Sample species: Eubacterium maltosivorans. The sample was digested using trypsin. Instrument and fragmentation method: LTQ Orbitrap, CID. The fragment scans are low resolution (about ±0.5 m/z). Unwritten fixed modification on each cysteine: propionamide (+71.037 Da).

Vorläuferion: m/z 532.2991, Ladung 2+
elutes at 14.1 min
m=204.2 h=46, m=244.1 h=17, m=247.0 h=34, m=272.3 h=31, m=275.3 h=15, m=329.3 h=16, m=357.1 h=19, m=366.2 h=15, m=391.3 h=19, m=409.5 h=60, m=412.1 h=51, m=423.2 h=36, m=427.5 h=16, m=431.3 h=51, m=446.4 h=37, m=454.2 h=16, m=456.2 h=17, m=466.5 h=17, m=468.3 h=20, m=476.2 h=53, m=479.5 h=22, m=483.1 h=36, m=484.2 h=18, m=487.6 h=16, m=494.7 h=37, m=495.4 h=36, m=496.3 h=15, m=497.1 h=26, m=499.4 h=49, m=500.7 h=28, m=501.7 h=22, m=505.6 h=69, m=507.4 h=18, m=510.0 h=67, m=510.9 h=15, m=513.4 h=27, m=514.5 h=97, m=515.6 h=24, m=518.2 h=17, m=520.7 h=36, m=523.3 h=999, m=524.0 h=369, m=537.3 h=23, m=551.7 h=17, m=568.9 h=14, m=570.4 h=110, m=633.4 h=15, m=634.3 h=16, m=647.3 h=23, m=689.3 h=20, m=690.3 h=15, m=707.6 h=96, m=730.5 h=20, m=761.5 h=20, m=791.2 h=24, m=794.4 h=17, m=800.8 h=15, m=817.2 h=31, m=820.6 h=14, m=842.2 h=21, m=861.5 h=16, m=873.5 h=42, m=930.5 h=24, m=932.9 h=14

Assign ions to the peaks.
y2 (204.2), y6 (570.4), y7 (707.6), b7 (761.5), prec-H2O++ (523.3)

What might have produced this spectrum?
ENIHPVAVGK
Certainty: firm

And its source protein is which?
Phosphomethylpyrimidine synthase (CPZ25_011275, A0A4P9CAQ1), residues 47 to 56.

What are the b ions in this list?
b7.